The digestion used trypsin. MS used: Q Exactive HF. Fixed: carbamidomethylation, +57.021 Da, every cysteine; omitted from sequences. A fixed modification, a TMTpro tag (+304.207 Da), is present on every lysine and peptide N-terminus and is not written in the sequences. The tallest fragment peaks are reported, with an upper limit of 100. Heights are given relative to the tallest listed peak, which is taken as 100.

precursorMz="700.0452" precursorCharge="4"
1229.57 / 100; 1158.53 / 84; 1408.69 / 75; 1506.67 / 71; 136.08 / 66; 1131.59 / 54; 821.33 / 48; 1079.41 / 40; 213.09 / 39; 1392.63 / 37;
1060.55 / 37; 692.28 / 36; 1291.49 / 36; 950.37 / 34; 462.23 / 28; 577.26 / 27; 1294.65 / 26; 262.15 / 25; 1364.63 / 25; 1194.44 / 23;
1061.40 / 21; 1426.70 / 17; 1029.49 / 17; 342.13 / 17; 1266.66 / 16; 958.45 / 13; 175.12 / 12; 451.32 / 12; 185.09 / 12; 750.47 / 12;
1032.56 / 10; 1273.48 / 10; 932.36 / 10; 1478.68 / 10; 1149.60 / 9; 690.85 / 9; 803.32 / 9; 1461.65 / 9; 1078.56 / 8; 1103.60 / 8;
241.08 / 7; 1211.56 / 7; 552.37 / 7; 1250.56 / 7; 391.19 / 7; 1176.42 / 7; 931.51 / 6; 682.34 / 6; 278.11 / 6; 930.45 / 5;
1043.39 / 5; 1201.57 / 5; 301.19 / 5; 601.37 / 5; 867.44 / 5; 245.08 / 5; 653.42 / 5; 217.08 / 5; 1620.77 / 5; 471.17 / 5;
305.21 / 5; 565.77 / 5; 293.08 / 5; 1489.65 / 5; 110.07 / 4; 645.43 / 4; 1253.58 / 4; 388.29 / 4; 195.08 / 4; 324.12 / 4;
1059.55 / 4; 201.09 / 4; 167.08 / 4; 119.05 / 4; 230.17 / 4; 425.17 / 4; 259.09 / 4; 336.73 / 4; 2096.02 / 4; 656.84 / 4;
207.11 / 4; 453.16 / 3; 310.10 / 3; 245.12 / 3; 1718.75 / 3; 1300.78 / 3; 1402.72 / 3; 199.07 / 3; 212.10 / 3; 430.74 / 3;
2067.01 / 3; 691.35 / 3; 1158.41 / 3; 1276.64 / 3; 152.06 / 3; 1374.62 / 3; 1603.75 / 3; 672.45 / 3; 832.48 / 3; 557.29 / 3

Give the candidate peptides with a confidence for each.
RAS[Phospho]VCAEAYNPDEEEDDAESR 99%

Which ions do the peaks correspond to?
136.08: imm. Y; 175.12: y1; 185.09: int. PD-CO; 199.07: int. ES-H2O; 201.09: int. AE; 212.10: int. NP; 213.09: int. PD; 217.08: int. ES; 241.08: int. EE-H2O; 245.08: int. DE; 245.12: y2-NH3; 259.09: int. EE; 262.15: y2; 278.11: int. YN; 301.19: b3-H3PO4++; 305.21: cleaved tag; 324.12: int. PDE-H2O; 342.13: int. PDE; 391.19: y3; 430.74: b5-H3PO4++; 462.23: y4; 471.17: int. PDEE; 577.26: y5; 601.37: b3-H3PO4; 692.28: y6; 803.32: y7-H2O; 821.33: y7; 930.45: a5; 931.51: b6-H3PO4; 932.36: y8-H2O; 950.37: y8; 958.45: b5; 1029.49: b6; 1060.55: b7-H3PO4; 1061.40: y9-H2O; 1079.41: y9; 1131.59: b8-H3PO4; 1158.53: b7; 1176.42: y10-H2O; 1194.44: y10; 1201.57: a8; 1211.56: b8-H2O; 1229.57: b8; 1273.48: y11-H2O; 1291.49: y11; 1294.65: b9-H3PO4; 1364.63: a9; 1374.62: b9-H2O; 1392.63: b9; 1408.69: b10-H3PO4; 1478.68: a10; 1489.65: b10-NH3; 1506.67: b10; 1620.77: b12-H3PO4; 1718.75: b12

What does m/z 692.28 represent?
You are looking at y6 at m/z 692.28, which corresponds to the last 6 residues (DDAESR), charge 1+.

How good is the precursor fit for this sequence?
The error is +0.4 ppm relative to the theoretical m/z of 700.0449.

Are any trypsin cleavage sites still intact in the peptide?
Count: 1. Location: after R1.

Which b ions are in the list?
b5, b6, b7, b8, b9, b10 and b12.